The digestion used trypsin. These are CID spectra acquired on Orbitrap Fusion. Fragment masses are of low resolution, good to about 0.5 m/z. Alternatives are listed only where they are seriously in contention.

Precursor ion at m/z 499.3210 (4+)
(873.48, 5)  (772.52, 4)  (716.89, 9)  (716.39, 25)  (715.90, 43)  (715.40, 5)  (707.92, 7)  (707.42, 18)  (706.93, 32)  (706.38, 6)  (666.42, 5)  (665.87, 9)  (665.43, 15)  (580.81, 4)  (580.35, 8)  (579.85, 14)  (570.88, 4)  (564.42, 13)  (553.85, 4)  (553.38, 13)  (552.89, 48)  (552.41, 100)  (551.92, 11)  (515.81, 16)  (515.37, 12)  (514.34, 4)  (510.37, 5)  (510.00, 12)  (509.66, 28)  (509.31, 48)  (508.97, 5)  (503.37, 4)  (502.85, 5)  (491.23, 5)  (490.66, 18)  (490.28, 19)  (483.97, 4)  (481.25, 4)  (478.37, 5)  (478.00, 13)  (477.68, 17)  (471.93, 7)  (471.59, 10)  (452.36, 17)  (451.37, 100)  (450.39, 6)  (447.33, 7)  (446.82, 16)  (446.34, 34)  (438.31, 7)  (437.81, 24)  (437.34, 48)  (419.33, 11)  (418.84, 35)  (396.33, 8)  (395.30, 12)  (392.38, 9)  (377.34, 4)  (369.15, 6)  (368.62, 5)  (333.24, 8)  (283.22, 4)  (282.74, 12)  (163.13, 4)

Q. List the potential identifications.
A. (+304.21)-K(+304.21)VPAVPETLK(+304.21), firm

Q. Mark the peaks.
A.
  282.74 y2^2
  333.24 y3^2
  418.84 b2^2
  446.34 y5^2
  451.37 y1
  452.36 y1+i
  502.85 b4^2
  552.41 b5^2
  564.42 y2
  579.85 y8^2
  665.43 y3
  665.87 b7^2
  706.93 b8-H2O^2
  715.90 b8^2
  772.52 b9^2

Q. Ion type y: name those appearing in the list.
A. y1, y2, y3, y5 and y8.

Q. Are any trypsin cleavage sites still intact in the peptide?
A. 1, after K1.